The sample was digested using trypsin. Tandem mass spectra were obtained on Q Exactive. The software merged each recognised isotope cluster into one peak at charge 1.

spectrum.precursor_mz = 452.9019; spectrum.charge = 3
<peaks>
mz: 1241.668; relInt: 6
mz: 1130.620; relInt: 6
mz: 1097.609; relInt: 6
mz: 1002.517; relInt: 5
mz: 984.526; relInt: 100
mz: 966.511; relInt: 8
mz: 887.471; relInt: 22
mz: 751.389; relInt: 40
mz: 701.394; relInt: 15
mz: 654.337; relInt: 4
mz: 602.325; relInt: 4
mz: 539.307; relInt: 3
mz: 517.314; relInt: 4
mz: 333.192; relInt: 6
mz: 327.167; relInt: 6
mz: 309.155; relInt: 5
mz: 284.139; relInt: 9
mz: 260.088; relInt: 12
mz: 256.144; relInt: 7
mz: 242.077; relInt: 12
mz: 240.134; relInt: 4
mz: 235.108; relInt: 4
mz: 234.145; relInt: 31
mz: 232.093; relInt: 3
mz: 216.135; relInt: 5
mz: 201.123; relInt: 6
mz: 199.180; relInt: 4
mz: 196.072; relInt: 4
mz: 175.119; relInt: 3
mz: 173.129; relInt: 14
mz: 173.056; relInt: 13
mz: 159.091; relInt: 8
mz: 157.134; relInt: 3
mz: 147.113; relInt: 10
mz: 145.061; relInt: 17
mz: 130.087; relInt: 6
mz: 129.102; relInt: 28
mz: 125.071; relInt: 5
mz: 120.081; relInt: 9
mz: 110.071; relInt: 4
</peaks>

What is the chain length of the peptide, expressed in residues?
It has 12 residues.

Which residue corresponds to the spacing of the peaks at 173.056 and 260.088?
The spacing of 87.032 matches serine (S), whose residue mass is 87.032.

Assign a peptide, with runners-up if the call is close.
N[Deamidated]GSLPWVRPDSK [95%]

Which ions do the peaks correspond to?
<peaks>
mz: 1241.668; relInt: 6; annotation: y11
mz: 1130.620; relInt: 6; annotation: n/a
mz: 1097.609; relInt: 6; annotation: y9
mz: 1002.517; relInt: 5; annotation: n/a
mz: 984.526; relInt: 100; annotation: y8
mz: 966.511; relInt: 8; annotation: y8-H2O
mz: 887.471; relInt: 22; annotation: y7
mz: 751.389; relInt: 40; annotation: int. PWVRPD
mz: 701.394; relInt: 15; annotation: y6
mz: 654.337; relInt: 4; annotation: n/a
mz: 602.325; relInt: 4; annotation: y5
mz: 539.307; relInt: 3; annotation: int. PWVR
mz: 517.314; relInt: 4; annotation: n/a
mz: 333.192; relInt: 6; annotation: n/a
mz: 327.167; relInt: 6; annotation: n/a
mz: 309.155; relInt: 5; annotation: n/a
mz: 284.139; relInt: 9; annotation: int. PW
mz: 260.088; relInt: 12; annotation: b3
mz: 256.144; relInt: 7; annotation: int. PW-CO
mz: 242.077; relInt: 12; annotation: b3-H2O
mz: 240.134; relInt: 4; annotation: n/a
mz: 235.108; relInt: 4; annotation: n/a
mz: 234.145; relInt: 31; annotation: y2
mz: 232.093; relInt: 3; annotation: a3
mz: 216.135; relInt: 5; annotation: y2-H2O
mz: 201.123; relInt: 6; annotation: int. SL
mz: 199.180; relInt: 4; annotation: n/a
mz: 196.072; relInt: 4; annotation: n/a
mz: 175.119; relInt: 3; annotation: n/a
mz: 173.129; relInt: 14; annotation: int. SL-CO
mz: 173.056; relInt: 13; annotation: b2
mz: 159.091; relInt: 8; annotation: imm W
mz: 157.134; relInt: 3; annotation: n/a
mz: 147.113; relInt: 10; annotation: y1
mz: 145.061; relInt: 17; annotation: a2
mz: 130.087; relInt: 6; annotation: y1-NH3
mz: 129.102; relInt: 28; annotation: y1-H2O
mz: 125.071; relInt: 5; annotation: n/a
mz: 120.081; relInt: 9; annotation: n/a
mz: 110.071; relInt: 4; annotation: n/a
</peaks>

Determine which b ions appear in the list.
b2 and b3.

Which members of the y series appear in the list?
y1, y2, y5, y6, y7, y8, y9 and y11.

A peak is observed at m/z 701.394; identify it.
m/z 701.394 is assigned as y6, that is, the last 6 residues (VRPDSK), charge 1+.